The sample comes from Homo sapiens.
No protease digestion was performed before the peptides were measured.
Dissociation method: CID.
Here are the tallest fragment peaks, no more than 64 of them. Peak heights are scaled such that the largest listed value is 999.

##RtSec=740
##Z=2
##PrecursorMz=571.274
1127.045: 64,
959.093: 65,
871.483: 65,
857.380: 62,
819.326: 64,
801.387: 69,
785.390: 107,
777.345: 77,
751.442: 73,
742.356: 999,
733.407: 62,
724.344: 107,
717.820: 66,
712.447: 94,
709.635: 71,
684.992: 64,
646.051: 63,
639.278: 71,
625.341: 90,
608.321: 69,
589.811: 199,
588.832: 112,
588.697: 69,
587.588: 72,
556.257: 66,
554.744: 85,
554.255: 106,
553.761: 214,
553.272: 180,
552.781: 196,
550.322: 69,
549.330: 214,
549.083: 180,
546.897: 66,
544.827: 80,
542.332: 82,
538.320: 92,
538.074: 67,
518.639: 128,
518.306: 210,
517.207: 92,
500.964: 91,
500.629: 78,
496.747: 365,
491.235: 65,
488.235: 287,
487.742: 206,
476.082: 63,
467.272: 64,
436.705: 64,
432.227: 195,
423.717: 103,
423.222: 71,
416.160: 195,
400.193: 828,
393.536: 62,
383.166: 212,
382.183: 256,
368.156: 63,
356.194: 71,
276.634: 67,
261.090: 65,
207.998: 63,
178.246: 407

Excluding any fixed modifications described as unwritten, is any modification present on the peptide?
The answer is no.

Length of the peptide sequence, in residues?
It has 9 residues.

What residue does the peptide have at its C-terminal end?
Methionine (M)

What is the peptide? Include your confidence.
#1 QRDPKTHEM - 99%

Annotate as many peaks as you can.
- 742.356: y6
- 400.193: b3
- 496.747: b8++
- 488.235: b8-NH3++
- 382.183: b3-H2O
- 383.166: b3-NH3
- 487.742: b8-H2O++
- 416.160: y3
- 432.227: b7++
- 724.344: y6-H2O
- 423.717: b7-NH3++
- 517.207: y4
- 625.341: b5
- 423.222: b7-H2O++
- 261.090: y2-H2O
- 368.156: internal THE
- 857.380: y7

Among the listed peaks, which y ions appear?
y3, y4, y6 and y7.

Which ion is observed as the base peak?
You are looking at y6 at m/z 742.356, which corresponds to the last 6 residues (PKTHEM), charge 1+.

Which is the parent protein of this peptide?
Phosphatidylinositol 3-kinase catalytic subunit type 3 (PIK3C3, Q8NEB9), residues 508 to 516.